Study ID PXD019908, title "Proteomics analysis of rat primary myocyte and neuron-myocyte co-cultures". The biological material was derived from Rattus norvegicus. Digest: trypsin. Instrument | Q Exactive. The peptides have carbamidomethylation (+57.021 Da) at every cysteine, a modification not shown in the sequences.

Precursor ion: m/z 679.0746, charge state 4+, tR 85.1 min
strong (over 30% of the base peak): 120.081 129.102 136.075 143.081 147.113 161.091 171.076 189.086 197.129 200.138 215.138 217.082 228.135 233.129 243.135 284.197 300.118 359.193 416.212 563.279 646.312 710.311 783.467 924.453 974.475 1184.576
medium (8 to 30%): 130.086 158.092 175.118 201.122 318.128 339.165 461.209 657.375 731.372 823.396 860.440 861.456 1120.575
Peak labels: 161.091: a2; 189.086: b2; 215.138: internal TI; 129.102: y1-H2O; 136.075: imm Y; 120.081: imm F; 228.135: internal LN; 300.118: b3-H2O; 171.076: b2-H2O; 416.212: y4; 563.279: y5; 147.113: y1; 710.311: y6; 646.312: y6-CH4SO; 217.082: internal SE; 924.453: y8; 200.138: internal LN-CO; 359.193: y3; 243.135: internal EL; 1184.576: y10; 197.129: internal TI-H2O; 130.086: y1-NH3; 318.128: b3; 823.396: y7
First choice: TSELNLDQFHDKTPYTIM[Oxidation]FGPDK, probability 0.90
Chemical formula: C121H181N29O40S
Explained intensity: 72%
Bond coverage: 10 of 22
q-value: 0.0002
Source protein: Calnexin (Canx, P35565)
Residues: 172-194
Organism: Rattus norvegicus
Measured neutral mass: 2712.269 Da